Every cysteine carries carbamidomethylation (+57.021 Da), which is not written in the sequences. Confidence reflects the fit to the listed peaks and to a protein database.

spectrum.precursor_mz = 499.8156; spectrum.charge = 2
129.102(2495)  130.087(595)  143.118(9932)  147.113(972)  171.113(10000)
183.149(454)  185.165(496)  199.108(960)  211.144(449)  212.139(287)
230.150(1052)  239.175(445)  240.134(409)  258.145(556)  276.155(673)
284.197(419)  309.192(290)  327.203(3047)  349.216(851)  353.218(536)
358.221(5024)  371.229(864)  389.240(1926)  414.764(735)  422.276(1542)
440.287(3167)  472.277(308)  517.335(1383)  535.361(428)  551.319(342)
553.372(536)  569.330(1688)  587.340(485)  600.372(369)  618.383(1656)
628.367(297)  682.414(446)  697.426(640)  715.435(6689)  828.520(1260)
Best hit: AVLPTKLEK
Match confidence: very high
Monoisotopic mass: 997.6172 Da
Precursor mass error: -0.5 ppm
Cleavages seen: 7 of 8
Peak identities:
y1+ 147.113
y2+ 276.155
y3+ 389.240
y4+ 517.335
y5+ 618.383
y6+ 715.435
y6++ 358.221
y7+ 828.520
y7++ 414.764
b2+ 171.113
b3+ 284.197
y1-H2O+ 129.102
y1-NH3+ 130.087
y2-H2O+ 258.145
y3-H2O+ 371.229
y5-H2O+ 600.372
y6-H2O+ 697.426
y6-H2O++ 349.216
a2+ 143.118
LP-CO internal 183.149
PT internal 199.108
LP internal 211.144
TK-H2O internal 212.139
TK internal 230.150
PTK-H2O internal 309.192
PTK internal 327.203
LPTK internal 440.287
TKLE internal 472.277
PTKLE internal 569.330

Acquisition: The sample: run type: standard. Fragmentation type: HCD. The sample consists of synthetic peptides.